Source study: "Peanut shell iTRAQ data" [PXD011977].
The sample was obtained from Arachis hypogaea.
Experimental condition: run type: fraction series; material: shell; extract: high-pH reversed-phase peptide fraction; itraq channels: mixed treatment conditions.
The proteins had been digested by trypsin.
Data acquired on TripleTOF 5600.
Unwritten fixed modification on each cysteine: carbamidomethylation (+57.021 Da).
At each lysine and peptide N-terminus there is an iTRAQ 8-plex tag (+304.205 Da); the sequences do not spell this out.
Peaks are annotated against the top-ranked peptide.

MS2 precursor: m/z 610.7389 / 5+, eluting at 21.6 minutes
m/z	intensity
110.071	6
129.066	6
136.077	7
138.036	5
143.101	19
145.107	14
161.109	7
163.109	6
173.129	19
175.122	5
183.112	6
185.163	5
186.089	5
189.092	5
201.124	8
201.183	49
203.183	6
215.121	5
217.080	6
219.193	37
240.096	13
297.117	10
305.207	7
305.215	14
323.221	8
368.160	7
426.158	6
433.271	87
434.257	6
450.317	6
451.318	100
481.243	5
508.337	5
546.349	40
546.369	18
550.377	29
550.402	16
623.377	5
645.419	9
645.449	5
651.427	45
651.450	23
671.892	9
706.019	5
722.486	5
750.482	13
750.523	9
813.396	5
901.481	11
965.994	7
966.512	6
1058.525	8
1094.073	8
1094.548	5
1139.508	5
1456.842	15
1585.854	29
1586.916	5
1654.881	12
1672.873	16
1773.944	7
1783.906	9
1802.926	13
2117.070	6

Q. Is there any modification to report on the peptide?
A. None to report.

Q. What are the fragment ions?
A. int(GA) = 129.066 | int(VT-CO) = 173.129 | int(VT-H2O) = 183.112 | int(VT) = 201.124 | int(ES) = 217.080 | b1 = 433.271 | y1 = 451.318 | b2 = 546.349 | y2 = 550.377 | b3 = 645.419 | y3 = 651.427 | b9 2+ = 671.892 | b13 2+ = 901.481 | b14 2+ = 965.994 | b16 2+ = 1058.525 | b10 = 1456.842 | b11 = 1585.854 | b12-H2O = 1654.881 | b12 = 1672.873 | b13-H2O = 1783.906

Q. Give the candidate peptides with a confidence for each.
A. {"QIVQNLRGENESEEQGAIVTVK": "99%"}

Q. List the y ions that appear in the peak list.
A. y1, y2 and y3.

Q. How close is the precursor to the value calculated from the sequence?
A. The mass error is -2.7 ppm, as the calculated m/z is 610.7406.

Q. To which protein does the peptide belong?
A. Arachin 6 (A1DZF0), residues 279 to 300 (shared; other genes: 1).